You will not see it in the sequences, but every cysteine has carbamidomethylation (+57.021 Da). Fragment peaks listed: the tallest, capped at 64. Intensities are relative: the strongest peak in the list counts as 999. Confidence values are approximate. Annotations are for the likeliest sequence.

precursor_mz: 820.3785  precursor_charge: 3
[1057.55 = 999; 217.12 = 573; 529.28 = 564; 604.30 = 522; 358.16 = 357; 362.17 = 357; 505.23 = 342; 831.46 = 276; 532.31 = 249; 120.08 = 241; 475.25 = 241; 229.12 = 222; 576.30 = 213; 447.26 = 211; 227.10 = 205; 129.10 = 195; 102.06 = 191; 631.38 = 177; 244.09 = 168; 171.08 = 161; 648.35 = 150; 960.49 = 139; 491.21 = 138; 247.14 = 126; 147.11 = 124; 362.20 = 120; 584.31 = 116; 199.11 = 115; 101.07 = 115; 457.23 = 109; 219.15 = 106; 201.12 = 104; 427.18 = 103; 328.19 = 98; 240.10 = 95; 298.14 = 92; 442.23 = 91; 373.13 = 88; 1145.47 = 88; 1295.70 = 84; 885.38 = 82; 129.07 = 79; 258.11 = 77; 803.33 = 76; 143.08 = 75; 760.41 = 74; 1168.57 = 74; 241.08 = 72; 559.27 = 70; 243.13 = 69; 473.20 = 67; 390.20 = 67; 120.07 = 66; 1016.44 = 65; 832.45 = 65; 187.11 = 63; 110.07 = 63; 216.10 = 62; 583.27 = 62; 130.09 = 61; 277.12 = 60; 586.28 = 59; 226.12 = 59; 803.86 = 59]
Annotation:
147.11  y1 +K
362.20  y3 +SQ
532.31  y5 +GI
631.38  y6 +V
760.41  y7 +E
831.46  y8 +A
960.49  y9 +E
1057.55  y10 +P
529.28  y10²⁺
229.12  b2 +LD
328.19  b3 +V
442.23  b4 +N
803.33  b7 +SNC
1016.44  b9 +VN
1145.47  b10 +E
129.10  y1-H2O
130.09  y1-NH3
1168.57  y11-NH3
584.31  y11-H2O²⁺
885.38  b8-NH3
201.12  a2
298.14  internal PEA
373.13  internal NEE
427.18  internal PEAE
583.27  internal PEAEVG
101.07  imm. Q
102.06  imm. E
Putative peptide: LDVNSNCVNEEQPEAEVGISQK - 99%
Precursor mass error: -5.9 ppm; Cleavages seen: 14 of 21; Protein: Ankyrin repeat and MYND domain-containing protein 2 (ANKMY2, Q8IV38); Residues: 384-405; Neutral mass: 2458.114 Da; Residues the ladder does not order: L1-D2, S5-C7, V8-N9, E11-Q12, G18-I19, S20-Q21

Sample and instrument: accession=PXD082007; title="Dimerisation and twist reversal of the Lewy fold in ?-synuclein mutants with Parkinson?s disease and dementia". Sample origin: Homo sapiens. The sample: material: brain; extract: sarkosyl-insoluble fraction; method: label-free LC-MS/MS, Q Exactive Plus. Digestion was done with trypsin. Ion dissociation was performed by HCD.